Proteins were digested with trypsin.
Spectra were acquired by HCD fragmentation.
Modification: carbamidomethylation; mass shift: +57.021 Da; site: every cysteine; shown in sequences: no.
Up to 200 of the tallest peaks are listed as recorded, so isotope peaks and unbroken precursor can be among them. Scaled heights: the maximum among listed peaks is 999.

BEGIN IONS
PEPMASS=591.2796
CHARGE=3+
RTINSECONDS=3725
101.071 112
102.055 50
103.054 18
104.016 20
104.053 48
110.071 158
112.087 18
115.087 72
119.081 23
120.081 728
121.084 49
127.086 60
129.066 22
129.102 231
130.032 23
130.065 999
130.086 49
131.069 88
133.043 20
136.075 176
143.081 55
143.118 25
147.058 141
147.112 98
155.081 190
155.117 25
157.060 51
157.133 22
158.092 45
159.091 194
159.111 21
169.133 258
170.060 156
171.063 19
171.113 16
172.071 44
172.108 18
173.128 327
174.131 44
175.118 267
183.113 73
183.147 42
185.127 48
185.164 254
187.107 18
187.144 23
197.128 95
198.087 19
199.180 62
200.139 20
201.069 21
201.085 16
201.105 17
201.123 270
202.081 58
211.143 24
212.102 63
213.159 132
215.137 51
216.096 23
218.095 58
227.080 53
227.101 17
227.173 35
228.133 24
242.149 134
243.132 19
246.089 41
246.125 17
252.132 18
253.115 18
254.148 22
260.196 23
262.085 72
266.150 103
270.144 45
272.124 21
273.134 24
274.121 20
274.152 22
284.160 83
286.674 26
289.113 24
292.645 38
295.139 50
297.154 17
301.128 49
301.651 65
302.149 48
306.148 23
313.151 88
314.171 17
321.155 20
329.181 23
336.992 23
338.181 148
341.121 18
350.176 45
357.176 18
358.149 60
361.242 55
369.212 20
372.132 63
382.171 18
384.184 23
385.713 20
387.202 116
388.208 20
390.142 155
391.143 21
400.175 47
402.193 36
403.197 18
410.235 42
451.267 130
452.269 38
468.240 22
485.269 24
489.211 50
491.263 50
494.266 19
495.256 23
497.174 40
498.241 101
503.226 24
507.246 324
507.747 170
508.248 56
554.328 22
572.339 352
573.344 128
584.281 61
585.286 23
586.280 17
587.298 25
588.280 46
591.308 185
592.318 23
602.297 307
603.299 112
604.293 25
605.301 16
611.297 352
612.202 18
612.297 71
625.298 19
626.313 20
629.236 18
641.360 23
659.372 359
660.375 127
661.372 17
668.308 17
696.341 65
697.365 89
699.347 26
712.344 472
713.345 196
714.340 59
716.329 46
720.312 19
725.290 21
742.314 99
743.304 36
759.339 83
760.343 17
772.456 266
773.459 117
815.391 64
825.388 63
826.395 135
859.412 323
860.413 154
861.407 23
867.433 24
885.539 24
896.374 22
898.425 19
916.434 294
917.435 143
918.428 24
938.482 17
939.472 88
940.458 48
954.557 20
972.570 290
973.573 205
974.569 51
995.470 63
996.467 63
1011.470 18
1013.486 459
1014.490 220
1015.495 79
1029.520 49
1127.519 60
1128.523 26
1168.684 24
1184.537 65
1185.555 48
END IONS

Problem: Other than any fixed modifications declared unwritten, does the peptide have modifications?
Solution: No, there is none to report.

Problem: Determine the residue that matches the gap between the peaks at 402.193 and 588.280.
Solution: The observed gap, 186.087, agrees with the residue mass of tryptophan (W), 186.079.

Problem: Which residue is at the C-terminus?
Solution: Arginine (R).

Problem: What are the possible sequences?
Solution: ISSNWGNPGFTCLYR
Confidence in the match: 99%

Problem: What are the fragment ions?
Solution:
immonium R-NH3	112.087
immonium F	120.081
immonium F M+1	121.084
internal-PG-CO	127.086
immonium C(cam)	133.043
immonium Y	136.075
internal-PG	155.081
y1-NH3	158.092
immonium W	159.091
internal-GN	172.071
a2	173.128
a2 M+1	174.131
y1	175.118
b2-H2O	183.113
b2	201.123
internal-SN	202.081
internal-NP	212.102
internal-CL-CO	246.125
internal-TC	262.085
b3-H2O	270.144
internal-NW-CO	273.134
internal-CL	274.121
internal-SSN	289.113
internal-NW	301.128
internal-PGF	302.149
y4²⁺	306.148
y2-NH3	321.155
y2	338.181
internal-NWG	358.149
b4-H2O	384.184
b4	402.193
internal-PGFT	403.197
y3	451.267
y3 M+1	452.269
y8-H2O²⁺	498.241
y8²⁺	507.246
y8²⁺ M+1	507.747
y8²⁺ M+2	508.248
b5	588.280
y4	611.297
y4 M+1	612.297
y5	712.344
y5 M+1	713.345
b7-NH3	742.314
b7	759.339
b7 M+1	760.343
y6	859.412
y6 M+1	860.413
y7-H2O	898.425
y7	916.434
y7 M+1	917.435
y8-H2O	995.470
y8-NH3	996.467
y8	1013.486
y8 M+1	1014.490
y8 M+2	1015.495
y9	1127.519
y9 M+1	1128.523
y10	1184.537